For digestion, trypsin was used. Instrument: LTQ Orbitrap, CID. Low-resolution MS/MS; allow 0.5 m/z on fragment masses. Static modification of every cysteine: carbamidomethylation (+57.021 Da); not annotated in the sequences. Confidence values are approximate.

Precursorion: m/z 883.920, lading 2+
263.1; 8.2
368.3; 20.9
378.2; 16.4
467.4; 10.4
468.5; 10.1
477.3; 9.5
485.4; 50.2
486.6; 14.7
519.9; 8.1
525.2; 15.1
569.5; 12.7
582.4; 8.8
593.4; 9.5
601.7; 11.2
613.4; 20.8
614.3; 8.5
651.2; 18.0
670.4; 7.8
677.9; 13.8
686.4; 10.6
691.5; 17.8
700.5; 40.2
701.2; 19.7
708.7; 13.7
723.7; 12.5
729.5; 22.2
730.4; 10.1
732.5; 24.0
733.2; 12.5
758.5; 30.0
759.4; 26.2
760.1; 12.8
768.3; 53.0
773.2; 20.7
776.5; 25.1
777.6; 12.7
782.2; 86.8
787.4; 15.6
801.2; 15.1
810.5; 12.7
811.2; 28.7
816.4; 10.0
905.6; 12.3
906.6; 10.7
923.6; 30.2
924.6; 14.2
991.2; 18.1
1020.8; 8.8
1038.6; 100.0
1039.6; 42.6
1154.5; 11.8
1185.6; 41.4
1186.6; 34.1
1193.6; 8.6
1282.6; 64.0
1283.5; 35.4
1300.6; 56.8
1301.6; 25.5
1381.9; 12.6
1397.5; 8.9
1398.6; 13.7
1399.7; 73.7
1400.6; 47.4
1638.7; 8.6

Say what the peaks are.
y3+ at 368.3, y5+ at 582.4, y6+ at 729.5, y9+ at 1154.5, y10+ at 1282.6, y13+ at 1638.7, b4+ at 485.4, b5+ at 613.4, b6+ at 776.5, b7+ at 923.6, b8+ at 1038.6, b8++ at 519.9, b9+ at 1185.6, b9++ at 593.4, b10+ at 1300.6, b11+ at 1399.7, b11++ at 700.5, b12++ at 782.2, b13++ at 810.5, b6-H2O+ at 758.5, b7-H2O+ at 905.6, b4-H2O+ or y4+ at 467.4, b5+ M+1 at 614.3, y6+ M+1 at 730.4, b6+ M+1 at 777.6, b7+ M+1 at 924.6, b8+ M+1 at 1039.6, b9+ M+1 at 1186.6, y10+ M+1 at 1283.5, b10+ M+1 at 1301.6, b11+ M+1 at 1400.6

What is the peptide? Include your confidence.
KIQDKYFDFDVYGE (99%)

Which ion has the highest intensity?
Peak m/z 1038.6 -> b8+: the first 8 residues (KIQDKYFD), charge 1+.

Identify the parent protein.
Transporter substrate-binding domain-containing protein (E0H31_02635, A0A8G2J3P0, Rhizobium leguminosarum), residues 244 to 257; number of other genes with the same peptide: 1.